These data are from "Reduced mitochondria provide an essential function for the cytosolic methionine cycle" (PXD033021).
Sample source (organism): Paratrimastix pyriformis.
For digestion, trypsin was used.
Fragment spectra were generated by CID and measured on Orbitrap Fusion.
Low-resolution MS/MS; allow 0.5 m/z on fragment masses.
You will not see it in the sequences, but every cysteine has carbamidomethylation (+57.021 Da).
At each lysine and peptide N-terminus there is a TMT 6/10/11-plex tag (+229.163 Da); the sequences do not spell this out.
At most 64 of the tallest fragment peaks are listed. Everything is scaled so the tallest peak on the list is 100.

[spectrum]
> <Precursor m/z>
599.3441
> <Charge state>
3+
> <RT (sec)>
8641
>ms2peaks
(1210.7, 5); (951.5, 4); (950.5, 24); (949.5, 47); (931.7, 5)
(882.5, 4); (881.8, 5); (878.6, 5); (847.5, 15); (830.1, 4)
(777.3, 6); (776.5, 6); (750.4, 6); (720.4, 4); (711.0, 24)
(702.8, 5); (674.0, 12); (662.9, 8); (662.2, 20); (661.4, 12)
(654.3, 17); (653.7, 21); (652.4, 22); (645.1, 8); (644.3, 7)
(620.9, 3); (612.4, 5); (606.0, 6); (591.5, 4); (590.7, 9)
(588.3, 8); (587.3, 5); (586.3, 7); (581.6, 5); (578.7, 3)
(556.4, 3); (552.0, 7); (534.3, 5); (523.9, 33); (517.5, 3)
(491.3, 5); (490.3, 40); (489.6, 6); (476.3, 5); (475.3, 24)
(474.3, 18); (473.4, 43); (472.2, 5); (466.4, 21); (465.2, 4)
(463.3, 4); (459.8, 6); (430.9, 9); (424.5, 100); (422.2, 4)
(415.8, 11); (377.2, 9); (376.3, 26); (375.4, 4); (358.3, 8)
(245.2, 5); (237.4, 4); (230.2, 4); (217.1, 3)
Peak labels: 376.3 (y1 +K) | 490.3 (y2 +N) | 750.4 (y4 +FL) | 847.5 (y5 +P) | 424.5 (y5++) | 459.8 (y6++ +A) | 644.3 (b3 +VWE) | 878.6 (b5 +FS) | 949.5 (b6 +A) | 475.3 (b6++) | 523.9 (b7++ +P) | 653.7 (b9++ +FL) | 711.0 (b10++ +N) | 358.3 (y1-H2O) | 473.4 (y2-NH3) | 430.9 (b5-H2O++) | 466.4 (b6-H2O++) | 645.1 (b9-H2O++) | 377.2 (y1 iso1) | 474.3 (y2-NH3 iso1) | 491.3 (y2 iso1) | 950.5 (b6 iso1)
Assignment: VWEFSAPFLNK [0.99]
Molecular formula: C82[13C]8H132N16[15N]2O20
Share of listed intensity explained: 65%
Bond coverage: 6 of 10
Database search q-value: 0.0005
Protein's organism: Paratrimastix pyriformis